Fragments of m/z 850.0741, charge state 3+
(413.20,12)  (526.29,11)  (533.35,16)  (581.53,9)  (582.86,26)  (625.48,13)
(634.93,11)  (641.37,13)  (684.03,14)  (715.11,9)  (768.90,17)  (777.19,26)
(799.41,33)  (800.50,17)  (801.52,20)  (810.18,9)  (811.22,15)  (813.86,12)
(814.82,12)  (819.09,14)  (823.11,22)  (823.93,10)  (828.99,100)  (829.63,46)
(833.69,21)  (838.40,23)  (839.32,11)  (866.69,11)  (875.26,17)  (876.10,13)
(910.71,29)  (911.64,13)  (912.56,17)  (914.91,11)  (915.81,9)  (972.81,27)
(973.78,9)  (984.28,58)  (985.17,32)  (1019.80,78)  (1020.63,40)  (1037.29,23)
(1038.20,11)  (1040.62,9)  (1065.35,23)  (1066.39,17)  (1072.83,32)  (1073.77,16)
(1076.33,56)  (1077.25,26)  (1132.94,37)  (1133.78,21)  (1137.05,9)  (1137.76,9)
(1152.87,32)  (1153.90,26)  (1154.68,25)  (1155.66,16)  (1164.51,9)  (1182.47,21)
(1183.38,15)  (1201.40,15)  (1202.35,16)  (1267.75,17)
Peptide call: M[Oxidation]PC[Carbamidomethyl]AEDYLSVVLNQLC[Propionamide]VLHEK
Est. probability: 0.60
Runners-up: MP[Oxidation]C[Carbamidomethyl]AEDYLSVVLNQLC[Propionamide]VLHEK [0.10]
These differ only in where the modification sits.
Neutral mass: 2547.200 Da
Explained peaks for the leading candidate: {"413.20": "y3", "526.29": "y4", "799.41": "y6", "912.56": "y7", "1040.62": "y8", "1267.75": "y10", "684.03": "y11^2+", "777.19": "y13^2+", "833.69": "y14^2+", "914.91": "y15^2+", "972.81": "y16^2+", "1037.29": "y17^2+", "1072.83": "y18^2+", "1152.87": "y19^2+", "1182.47": "b10", "641.37": "b11^2+", "819.09": "b14^2+", "1137.05": "b19^2+", "1065.35": "b9-H2O", "625.48": "y5 or y10-H2O^2+", "1201.40": "y20^2+ or b20^2+", "800.50": "y6 13C", "1066.39": "b9-H2O 13C", "1183.38": "b10 13C"}

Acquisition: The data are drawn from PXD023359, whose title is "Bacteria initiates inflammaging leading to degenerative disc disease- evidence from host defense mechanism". organism=Homo sapiens. The sample: clinical group: herniated disc. The digest was prepared with trypsin. Run on LTQ Orbitrap Velos, fragmented with CID. Fragment masses are of low resolution, good to about 0.5 m/z.